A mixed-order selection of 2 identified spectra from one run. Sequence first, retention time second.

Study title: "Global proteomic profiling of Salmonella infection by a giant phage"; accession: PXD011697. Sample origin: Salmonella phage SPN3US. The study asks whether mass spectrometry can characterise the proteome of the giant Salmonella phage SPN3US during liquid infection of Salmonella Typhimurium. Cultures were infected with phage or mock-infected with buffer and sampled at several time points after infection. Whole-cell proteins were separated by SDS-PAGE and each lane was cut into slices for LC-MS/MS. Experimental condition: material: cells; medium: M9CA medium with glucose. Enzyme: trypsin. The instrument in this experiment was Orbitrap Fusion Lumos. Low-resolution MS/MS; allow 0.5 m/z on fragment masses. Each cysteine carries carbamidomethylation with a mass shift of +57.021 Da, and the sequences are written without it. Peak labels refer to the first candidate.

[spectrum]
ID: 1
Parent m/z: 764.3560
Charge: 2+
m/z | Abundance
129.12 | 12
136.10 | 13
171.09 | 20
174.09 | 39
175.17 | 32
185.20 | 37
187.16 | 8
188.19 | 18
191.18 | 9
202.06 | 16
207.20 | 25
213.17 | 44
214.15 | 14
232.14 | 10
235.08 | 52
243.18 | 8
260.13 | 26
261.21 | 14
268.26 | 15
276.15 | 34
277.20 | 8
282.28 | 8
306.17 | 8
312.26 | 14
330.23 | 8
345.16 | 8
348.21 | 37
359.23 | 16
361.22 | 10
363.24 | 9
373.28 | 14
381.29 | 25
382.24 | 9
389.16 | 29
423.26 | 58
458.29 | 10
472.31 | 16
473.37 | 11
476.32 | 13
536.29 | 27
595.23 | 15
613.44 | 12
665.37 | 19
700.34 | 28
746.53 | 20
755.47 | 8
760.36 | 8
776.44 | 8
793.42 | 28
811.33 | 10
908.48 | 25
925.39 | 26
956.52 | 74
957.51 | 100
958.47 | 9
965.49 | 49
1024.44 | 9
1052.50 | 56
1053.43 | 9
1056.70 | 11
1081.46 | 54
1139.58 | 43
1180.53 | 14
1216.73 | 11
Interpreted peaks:
423.26,y3
1052.50,y9
965.49,y8
1139.58,y10
276.15,y2
175.17,y1
389.16,b3
793.42,y6
536.29,y4
908.48,y7
171.09,b2
665.37,y5
476.32,b4
458.29,b4-H2O
361.22,a3
1053.43,y9+i
755.47,prec-H2O^2
776.44,y6-NH3
Proposed sequence: LGW(+31.99)SSGDQEIFTR
Posterior probability: 90%
Elution time: 59.8 minutes

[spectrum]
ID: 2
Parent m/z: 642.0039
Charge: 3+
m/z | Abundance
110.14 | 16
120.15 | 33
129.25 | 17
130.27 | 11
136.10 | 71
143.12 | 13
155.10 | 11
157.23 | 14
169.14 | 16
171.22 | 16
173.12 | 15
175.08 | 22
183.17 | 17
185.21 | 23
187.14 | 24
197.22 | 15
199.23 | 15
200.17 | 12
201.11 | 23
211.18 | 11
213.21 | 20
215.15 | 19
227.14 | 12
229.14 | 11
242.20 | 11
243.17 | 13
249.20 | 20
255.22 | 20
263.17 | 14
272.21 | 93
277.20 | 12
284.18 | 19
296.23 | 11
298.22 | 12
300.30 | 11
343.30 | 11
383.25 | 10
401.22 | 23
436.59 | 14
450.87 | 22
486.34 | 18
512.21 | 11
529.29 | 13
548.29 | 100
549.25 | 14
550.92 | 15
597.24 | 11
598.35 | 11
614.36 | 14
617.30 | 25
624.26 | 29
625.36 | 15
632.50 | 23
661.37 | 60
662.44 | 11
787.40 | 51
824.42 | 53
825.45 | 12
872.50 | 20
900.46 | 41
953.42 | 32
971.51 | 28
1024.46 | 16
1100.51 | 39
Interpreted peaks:
548.29,y4
272.21,y2
136.10,Imm-Y
661.37,y5
824.42,y6
787.40,b7
900.46,b8
1100.51,b10
120.15,Imm-F
953.42,y7
971.51,b9
617.30,b5
632.50,b11^2
401.22,y3
201.11,y3^2
175.08,y1
450.87,b8^2
249.20,b2
486.34,b9^2
1024.46,y8
550.92,b10^2
549.25,y4+i
825.45,y6+i
662.44,y5+i
Proposed sequence: TFRPDIGLAEYLFEPR
Posterior probability: 99%
Elution time: 91.0 minutes